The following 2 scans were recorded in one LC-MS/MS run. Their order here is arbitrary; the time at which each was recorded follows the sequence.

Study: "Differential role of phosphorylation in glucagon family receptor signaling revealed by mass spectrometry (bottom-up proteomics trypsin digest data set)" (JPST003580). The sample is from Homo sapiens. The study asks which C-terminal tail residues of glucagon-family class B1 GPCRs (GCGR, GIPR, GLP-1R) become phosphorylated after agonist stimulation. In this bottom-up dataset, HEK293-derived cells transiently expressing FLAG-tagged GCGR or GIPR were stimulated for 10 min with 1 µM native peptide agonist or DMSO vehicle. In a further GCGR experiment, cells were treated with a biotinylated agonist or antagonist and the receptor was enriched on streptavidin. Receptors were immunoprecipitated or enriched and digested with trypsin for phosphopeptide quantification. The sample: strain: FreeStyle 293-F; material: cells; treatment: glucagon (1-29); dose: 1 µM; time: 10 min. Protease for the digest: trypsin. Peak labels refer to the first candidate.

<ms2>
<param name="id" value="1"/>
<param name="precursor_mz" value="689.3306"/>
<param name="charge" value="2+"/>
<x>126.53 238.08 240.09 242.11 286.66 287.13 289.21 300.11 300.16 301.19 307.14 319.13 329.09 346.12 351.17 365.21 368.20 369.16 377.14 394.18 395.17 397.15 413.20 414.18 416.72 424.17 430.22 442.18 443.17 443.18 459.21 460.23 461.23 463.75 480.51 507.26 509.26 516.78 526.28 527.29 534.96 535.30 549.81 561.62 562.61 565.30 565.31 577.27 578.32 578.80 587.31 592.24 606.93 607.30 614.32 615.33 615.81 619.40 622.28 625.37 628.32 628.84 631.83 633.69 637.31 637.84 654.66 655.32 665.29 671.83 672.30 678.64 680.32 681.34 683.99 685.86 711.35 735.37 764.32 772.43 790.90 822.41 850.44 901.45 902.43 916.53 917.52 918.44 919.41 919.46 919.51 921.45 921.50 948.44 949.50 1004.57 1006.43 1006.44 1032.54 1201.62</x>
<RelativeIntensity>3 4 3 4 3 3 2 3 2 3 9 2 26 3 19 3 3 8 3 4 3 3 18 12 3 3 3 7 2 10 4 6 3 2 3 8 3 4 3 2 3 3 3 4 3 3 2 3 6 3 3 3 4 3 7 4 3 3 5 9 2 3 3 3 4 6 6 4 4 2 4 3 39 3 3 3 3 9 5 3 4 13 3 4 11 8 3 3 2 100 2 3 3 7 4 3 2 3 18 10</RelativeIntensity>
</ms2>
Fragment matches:
307.14 → y2
329.09 → b2-NH3
346.12 → b2
394.18 → y3
442.18 → b3-NH3
459.21 → b3
460.23 → y8^2
507.26 → y4
516.78 → y9^2
622.28 → y5
680.32 → p-H2O^2
735.37 → y6
822.41 → y7
901.45 → y8-H2O
902.43 → y8-NH3
919.46 → y8
1032.54 → y9
Candidates, best first:
- [+57.0215]-QC[+57.0215]LPSLDLSC[+57.0215]K (90%)
Eluted at 44.7 min

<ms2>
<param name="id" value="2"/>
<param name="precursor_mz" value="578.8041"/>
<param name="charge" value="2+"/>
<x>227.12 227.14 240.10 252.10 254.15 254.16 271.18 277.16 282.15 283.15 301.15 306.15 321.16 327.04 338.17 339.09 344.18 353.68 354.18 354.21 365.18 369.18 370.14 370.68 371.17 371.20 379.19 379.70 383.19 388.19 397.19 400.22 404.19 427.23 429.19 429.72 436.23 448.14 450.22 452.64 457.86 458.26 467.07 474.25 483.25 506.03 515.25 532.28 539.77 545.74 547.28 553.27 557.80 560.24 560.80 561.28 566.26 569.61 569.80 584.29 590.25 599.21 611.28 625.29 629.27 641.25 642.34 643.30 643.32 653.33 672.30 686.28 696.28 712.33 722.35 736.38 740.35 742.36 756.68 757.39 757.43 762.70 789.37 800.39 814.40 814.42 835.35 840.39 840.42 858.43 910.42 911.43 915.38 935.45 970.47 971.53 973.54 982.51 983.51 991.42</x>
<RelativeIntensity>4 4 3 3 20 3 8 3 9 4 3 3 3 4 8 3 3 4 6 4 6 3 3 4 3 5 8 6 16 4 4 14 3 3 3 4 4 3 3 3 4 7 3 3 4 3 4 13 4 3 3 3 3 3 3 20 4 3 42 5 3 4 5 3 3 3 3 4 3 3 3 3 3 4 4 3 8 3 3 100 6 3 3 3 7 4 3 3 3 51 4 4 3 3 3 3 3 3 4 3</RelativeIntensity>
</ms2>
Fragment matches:
271.18 → a2
282.15 → b2-NH3
370.68 → y6-NH3^2
379.19 → y6^2
383.19 → b3-NH3
400.22 → b3
429.72 → y7^2
515.25 → y4-NH3
532.28 → y4
569.80 → p-H2O^2
611.28 → internal-PQQQE
643.30 → y5-NH3
740.35 → y6-NH3
757.39 → y6
840.42 → y7-H2O
858.43 → y7
971.53 → y8
Candidates, best first:
- [+57.0215]-QITPQQQEK (85%)
Eluted at 14.2 min